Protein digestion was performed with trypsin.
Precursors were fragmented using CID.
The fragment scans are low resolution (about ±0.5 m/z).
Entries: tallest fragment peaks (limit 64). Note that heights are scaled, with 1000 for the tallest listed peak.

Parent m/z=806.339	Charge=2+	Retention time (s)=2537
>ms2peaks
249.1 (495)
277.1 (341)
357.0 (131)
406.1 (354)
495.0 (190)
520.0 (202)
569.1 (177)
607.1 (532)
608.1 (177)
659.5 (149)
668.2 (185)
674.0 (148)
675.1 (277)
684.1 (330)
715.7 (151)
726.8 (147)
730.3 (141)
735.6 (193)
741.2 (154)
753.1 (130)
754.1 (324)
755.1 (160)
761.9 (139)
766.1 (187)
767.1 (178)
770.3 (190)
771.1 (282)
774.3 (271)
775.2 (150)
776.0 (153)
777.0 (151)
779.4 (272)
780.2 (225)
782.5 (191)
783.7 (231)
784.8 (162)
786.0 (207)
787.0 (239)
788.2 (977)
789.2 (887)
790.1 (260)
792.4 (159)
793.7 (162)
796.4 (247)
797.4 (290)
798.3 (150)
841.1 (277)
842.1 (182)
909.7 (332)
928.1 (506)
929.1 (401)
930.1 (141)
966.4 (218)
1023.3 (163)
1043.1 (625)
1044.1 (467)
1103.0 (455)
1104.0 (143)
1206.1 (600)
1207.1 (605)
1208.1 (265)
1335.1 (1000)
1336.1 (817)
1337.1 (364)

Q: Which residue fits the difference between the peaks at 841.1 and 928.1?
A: Observed difference: 87.0. Matching residue: serine (S). Residue mass: 87.0.

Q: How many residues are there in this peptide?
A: The peptide is 13 residues long.

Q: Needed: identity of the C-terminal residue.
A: Lysine (K)

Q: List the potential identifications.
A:
#1 YIEYDSSFSDEEK - 0.98

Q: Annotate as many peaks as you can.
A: 249.1: a2, 277.1: b2, 406.1: b3, 520.0: y4, 569.1: b4, 607.1: y5, 608.1: y5 isotope, 668.2: y11^2+, 684.1: b5, 753.1: b6-H2O, 754.1: y6, 755.1: y6 isotope, 771.1: b6, 797.4: precursor-H2O^2+, 841.1: y7, 842.1: y7 isotope, 928.1: y8, 1043.1: y9, 1044.1: y9 isotope, 1206.1: y10, 1207.1: b10, 1208.1: b10 isotope, 1335.1: y11, 1336.1: y11 isotope

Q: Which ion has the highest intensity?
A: For m/z 1335.1, the assignment is y11: the last 11 residues (EYDSSFSDEEK), charge 1+.

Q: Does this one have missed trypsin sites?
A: Zero missed sites.

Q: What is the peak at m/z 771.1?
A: At m/z 771.1: b6, corresponding to the first 6 residues (YIEYDS), charge 1+.

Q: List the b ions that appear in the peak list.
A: b2, b3, b4, b5, b6 and b10.